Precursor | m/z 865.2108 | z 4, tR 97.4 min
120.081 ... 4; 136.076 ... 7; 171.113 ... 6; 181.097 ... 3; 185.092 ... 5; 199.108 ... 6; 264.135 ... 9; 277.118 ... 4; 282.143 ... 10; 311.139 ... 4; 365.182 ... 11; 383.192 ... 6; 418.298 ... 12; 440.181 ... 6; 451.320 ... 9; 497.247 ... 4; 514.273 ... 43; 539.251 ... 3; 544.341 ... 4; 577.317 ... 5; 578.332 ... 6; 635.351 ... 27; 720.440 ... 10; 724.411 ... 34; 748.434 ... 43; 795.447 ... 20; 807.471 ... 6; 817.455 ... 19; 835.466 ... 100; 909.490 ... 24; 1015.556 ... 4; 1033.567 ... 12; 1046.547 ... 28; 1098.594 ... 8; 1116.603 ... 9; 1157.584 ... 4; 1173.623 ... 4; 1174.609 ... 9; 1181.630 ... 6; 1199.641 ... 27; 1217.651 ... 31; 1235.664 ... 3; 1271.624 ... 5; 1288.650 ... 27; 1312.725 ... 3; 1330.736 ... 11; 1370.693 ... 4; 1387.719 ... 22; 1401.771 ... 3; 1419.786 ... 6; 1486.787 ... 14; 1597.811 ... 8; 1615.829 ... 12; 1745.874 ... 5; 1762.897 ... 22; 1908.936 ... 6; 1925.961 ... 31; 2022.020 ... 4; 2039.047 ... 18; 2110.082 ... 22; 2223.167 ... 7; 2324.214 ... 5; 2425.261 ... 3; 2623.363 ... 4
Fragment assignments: b5 835.466, b4 748.434, y5 514.273, y7 724.411, b9-H2O 1217.651, y17 1925.961, y10 1046.547, b3 635.351, y12 1288.650, y9 909.490, y19 2110.082, y16 1762.897, y13 1387.719, y8 795.447, b5-H2O 817.455, y18 2039.047, y14 1486.787, b7 1033.567, y15 1615.829, b1 418.298, b10-H2O 1330.736, a4 720.440, y11 1174.609, b8-H2O 1116.603, y15-H2O 1597.811, imm(Y) 136.076, y20 2223.167, y17-NH3 1908.936, GL internal 171.113, YFE internal 440.181, PT internal 199.108, b2 578.332, b11 1419.786, a5 807.471, SP internal 185.092, y12-NH3 1271.624, y16-NH3 1745.874, y21 2324.214, imm(F) 120.081, YF internal 311.139, y13-NH3 1370.693, FE internal 277.118, y18-NH3 2022.020, y11-NH3 1157.584, b7-H2O 1015.556, y24 2623.363, y5-NH3 497.247, YFEV internal 539.251, b11-H2O 1401.771, PT-H2O internal 181.097, b9 1235.664, y22 2425.261
Top hit: [TMTpro]-IC[Carbamidomethyl]GLSPTTTLAIYFEVVNQHNAPIPQGGR, 99%
Chemical formula: C148[13C]7H246N40[15N]2O45S
Theoretical neutral mass: 3456.8148 Da
Mass error: -0.2 ppm
Matched intensity: 88%
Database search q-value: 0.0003
Species: Rattus norvegicus
Measured neutral mass: 3456.814 Da
Order not fixed by the main ion series: P6-T7, P23-I24, P25-R29

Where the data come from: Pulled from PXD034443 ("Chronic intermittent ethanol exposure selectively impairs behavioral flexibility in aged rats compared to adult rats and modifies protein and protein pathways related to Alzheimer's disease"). The specimen is from Rattus norvegicus. Digestion enzyme: trypsin. The mass spectrometer used for acquisition was Q Exactive HF.